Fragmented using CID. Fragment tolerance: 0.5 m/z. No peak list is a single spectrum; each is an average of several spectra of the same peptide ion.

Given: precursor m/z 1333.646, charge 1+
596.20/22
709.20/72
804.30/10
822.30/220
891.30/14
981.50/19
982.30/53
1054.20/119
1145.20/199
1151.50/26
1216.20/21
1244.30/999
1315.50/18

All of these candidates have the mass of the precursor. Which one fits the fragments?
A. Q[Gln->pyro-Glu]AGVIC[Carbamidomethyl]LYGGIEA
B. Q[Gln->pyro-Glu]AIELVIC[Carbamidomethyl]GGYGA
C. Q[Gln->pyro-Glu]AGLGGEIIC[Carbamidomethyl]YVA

C
Matches (b and y ions) = 2 for A, 2 for B and 8 for C.

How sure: 99%
Marked peaks:
b7 596.20
b8 709.20
b9 822.30
b10 982.30
b11 1145.20
y11 1151.50
b12 1244.30